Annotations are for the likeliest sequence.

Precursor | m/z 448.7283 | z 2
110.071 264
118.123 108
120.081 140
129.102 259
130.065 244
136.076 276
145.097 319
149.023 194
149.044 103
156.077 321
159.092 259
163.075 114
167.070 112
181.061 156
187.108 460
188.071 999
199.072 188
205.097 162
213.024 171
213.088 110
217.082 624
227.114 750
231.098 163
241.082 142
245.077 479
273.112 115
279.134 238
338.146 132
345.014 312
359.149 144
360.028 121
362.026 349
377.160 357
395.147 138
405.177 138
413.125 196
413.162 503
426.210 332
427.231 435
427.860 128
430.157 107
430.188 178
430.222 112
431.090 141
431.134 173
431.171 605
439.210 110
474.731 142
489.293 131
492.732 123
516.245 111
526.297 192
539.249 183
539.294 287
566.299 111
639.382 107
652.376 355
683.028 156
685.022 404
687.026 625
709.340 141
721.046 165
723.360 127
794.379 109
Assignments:
imm(H): 110.071
y4-NH3^2: 205.097
a2: 217.082
y2: 227.114
b2: 245.077
y3-NH3: 338.146
y4: 426.210
y5: 539.294
y6: 652.376
Sequence: DELLAQHA (98%)
PTMs: none
Molecular formula: C38H61N11O14
Calculated mass: 895.4399 Da
Precursor mass error: +2.3 ppm
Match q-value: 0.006
Protein match: Epiplakin (EPPK1, P58107)
Taxon: Homo sapiens
Residues the ladder does not order: D1-E2, A5-Q6, H7-A8

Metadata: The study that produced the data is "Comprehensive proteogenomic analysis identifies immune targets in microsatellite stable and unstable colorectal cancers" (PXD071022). Sampled organism(s): Homo sapiens. Sample details: material: primary tumor tissue (large intestine); clinical group: colorectal adenocarcinoma; extract: HLA class I peptides (W6/32 immunoprecipitation). Protease digestion: not performed. Spectrometer: Orbitrap Ascend.